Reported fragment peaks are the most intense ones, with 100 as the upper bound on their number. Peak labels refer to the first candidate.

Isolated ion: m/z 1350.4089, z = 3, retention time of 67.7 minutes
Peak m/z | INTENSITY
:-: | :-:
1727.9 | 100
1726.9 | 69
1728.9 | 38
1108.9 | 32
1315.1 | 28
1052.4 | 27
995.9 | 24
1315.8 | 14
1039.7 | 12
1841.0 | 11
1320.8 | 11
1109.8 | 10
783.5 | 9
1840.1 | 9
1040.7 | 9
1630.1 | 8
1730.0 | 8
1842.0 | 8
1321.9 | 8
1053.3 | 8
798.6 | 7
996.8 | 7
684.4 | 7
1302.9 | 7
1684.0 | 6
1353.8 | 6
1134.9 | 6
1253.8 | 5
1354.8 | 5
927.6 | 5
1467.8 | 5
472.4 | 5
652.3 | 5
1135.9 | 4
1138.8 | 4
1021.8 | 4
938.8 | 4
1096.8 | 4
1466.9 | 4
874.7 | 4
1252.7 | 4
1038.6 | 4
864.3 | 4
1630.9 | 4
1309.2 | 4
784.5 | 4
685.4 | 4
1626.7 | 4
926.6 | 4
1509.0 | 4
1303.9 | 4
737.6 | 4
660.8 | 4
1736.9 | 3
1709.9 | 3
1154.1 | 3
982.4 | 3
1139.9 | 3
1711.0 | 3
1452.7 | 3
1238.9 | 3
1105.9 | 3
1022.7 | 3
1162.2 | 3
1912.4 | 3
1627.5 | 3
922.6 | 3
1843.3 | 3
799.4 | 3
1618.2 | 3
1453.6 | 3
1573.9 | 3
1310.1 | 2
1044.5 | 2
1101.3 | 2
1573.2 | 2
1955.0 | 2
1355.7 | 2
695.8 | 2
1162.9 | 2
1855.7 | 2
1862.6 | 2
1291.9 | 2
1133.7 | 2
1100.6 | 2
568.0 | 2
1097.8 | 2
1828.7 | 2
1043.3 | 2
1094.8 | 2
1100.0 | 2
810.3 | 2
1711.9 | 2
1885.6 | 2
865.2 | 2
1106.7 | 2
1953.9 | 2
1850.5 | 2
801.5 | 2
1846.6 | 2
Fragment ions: nothing assigned
Match: no reliable match

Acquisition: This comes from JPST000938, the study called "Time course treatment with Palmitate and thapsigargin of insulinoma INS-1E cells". Sampled organism(s): Rattus rattus. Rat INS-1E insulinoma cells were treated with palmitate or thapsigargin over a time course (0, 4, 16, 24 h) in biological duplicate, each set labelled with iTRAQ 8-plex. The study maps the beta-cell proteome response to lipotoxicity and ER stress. Sample conditions: material: INS-1E insulinoma cells; strain: INS-1E. The digestion used trypsin. The instrument was LTQ Orbitrap Velos, and the fragmentation method was CID. Fragment tolerance: 0.5 m/z.